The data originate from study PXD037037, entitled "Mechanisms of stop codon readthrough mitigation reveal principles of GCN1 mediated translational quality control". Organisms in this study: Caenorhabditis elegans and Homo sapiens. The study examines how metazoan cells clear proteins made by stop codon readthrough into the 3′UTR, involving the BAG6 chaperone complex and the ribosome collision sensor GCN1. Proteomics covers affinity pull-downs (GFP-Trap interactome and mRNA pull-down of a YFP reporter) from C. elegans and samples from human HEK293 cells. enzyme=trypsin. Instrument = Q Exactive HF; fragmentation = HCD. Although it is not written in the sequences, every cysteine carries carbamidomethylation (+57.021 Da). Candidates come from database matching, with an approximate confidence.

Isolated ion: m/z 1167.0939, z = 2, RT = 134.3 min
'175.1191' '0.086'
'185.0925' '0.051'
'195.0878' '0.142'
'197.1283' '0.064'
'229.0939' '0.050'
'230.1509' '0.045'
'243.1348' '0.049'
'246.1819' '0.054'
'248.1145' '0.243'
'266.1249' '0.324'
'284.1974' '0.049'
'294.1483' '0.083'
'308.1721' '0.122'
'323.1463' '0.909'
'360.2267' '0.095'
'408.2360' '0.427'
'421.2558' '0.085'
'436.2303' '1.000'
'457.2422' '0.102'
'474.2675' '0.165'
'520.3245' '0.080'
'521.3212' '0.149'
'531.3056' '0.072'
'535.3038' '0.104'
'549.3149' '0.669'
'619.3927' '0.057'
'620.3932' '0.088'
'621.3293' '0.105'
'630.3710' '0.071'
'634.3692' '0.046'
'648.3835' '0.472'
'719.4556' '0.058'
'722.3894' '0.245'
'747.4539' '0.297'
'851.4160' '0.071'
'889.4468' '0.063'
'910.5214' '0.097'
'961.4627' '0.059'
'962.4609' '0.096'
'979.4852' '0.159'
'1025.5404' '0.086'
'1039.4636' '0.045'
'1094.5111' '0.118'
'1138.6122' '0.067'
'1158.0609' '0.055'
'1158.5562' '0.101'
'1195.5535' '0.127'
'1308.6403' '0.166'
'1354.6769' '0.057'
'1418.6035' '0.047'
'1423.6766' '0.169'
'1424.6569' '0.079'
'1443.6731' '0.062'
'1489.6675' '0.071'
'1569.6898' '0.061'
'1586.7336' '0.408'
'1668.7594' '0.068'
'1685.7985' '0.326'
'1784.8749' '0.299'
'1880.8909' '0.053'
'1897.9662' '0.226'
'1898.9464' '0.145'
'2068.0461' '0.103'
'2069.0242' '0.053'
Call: GAHGIIVVYDITDQETFNNVK [near certain, 99%]
Theoretical neutral mass: 2332.1699 Da
Precursor error: +1.4 ppm
Matched intensity: 84%
Bonds covered: 17 of 20
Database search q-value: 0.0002
Source protein: RAB family (rab-1, Q9UAQ6)
Species: Caenorhabditis elegans
Neutral mass: 2332.173 Da
Peak assignments:
'175.1191' '0.086' (none)
'185.0925' '0.051' (none)
'195.0878' '0.142' (int. HG)
'197.1283' '0.064' (none)
'229.0939' '0.050' (int. NN)
'230.1509' '0.045' (none)
'243.1348' '0.049' (none)
'246.1819' '0.054' (y2)
'248.1145' '0.243' (b3-H2O)
'266.1249' '0.324' (b3)
'284.1974' '0.049' (int. GII)
'294.1483' '0.083' (none)
'308.1721' '0.122' (int. HGI)
'323.1463' '0.909' (b4)
'360.2267' '0.095' (y3)
'408.2360' '0.427' (a5)
'421.2558' '0.085' (int. HGII)
'436.2303' '1.000' (b5)
'457.2422' '0.102' (y4-NH3)
'474.2675' '0.165' (y4)
'520.3245' '0.080' (none)
'521.3212' '0.149' (a6)
'531.3056' '0.072' (b6-H2O)
'535.3038' '0.104' (none)
'549.3149' '0.669' (b6)
'619.3927' '0.057' (none)
'620.3932' '0.088' (none)
'621.3293' '0.105' (y5)
'630.3710' '0.071' (b7-H2O)
'634.3692' '0.046' (none)
'648.3835' '0.472' (b7)
'719.4556' '0.058' (a8)
'722.3894' '0.245' (y6)
'747.4539' '0.297' (b8)
'851.4160' '0.071' (y7)
'889.4468' '0.063' (none)
'910.5214' '0.097' (b9)
'961.4627' '0.059' (y8-H2O)
'962.4609' '0.096' (y8-NH3)
'979.4852' '0.159' (y8)
'1025.5404' '0.086' (b10)
'1039.4636' '0.045' (none)
'1094.5111' '0.118' (y9)
'1138.6122' '0.067' (b11)
'1158.0609' '0.055' (none)
'1158.5562' '0.101' (none)
'1195.5535' '0.127' (y10)
'1308.6403' '0.166' (y11)
'1354.6769' '0.057' (none)
'1418.6035' '0.047' (none)
'1423.6766' '0.169' (y12)
'1424.6569' '0.079' (none)
'1443.6731' '0.062' (none)
'1489.6675' '0.071' (none)
'1569.6898' '0.061' (y13-NH3)
'1586.7336' '0.408' (y13)
'1668.7594' '0.068' (y14-NH3)
'1685.7985' '0.326' (y14)
'1784.8749' '0.299' (y15)
'1880.8909' '0.053' (none)
'1897.9662' '0.226' (y16)
'1898.9464' '0.145' (none)
'2068.0461' '0.103' (y18)
'2069.0242' '0.053' (none)